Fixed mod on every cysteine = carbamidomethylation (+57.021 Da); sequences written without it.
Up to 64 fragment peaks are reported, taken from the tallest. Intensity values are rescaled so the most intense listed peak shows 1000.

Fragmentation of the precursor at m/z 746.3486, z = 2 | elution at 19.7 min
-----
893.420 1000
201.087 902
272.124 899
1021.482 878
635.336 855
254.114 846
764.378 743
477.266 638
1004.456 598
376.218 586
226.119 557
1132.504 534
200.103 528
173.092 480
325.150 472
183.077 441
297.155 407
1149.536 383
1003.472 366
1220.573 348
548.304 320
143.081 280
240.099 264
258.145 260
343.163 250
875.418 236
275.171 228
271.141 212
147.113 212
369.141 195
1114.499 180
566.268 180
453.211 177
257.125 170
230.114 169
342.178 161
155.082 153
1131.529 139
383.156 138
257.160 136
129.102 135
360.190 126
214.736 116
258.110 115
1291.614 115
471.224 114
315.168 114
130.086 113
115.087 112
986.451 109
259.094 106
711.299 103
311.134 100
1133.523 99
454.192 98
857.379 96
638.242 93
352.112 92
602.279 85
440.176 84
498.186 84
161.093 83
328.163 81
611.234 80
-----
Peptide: EAAAQQQ(+0.98)ESATTQK (0.98)
Formula: C59H98N18O27
Precursor error: -1.5 ppm
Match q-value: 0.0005
Peak annotations: 893.420 -> y8, 201.087 -> b2, 272.124 -> b3, 1021.482 -> y9, 635.336 -> y6, 254.114 -> b3-H2O, 764.378 -> y7, 477.266 -> y4, 1004.456 -> y9-NH3, 376.218 -> y3, 1132.504 -> y10-NH3, 200.103 -> int AQ, 173.092 -> a2, 325.150 -> b4-H2O, 183.077 -> b2-H2O, 1149.536 -> y10, 1003.472 -> y9-H2O, 1220.573 -> y11, 548.304 -> y5, 143.081 -> int AA, 258.145 -> y2-NH3, 343.163 -> b4, 875.418 -> y8-H2O, 275.171 -> y2, 271.141 -> int AAQ, 147.113 -> y1, 566.268 -> y10-H2O 2+, 453.211 -> b5-H2O, 257.125 -> int QQ, 230.114 -> int TQ, 342.178 -> int AAAQ, 1131.529 -> y10-H2O, 257.160 -> y2-H2O, 129.102 -> y1-H2O, 258.110 -> int QQ(+0.98), 1291.614 -> y12, 471.224 -> b5, 315.168 -> a4, 130.086 -> y1-NH3, 115.087 -> int AA-CO, 259.094 -> int Q(+0.98)E, 711.299 -> b7-NH3, 454.192 -> b5-NH3, 602.279 -> y11-NH3 2+, 328.163 -> int AQQ

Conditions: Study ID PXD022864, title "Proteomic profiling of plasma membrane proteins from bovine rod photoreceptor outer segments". Organisms in this study: Bos taurus and Mus musculus. Conditions of this sample: material: retina serial section; section number: 1. The peptides result from digestion with trypsin. These are HCD spectra acquired on Q Exactive HF.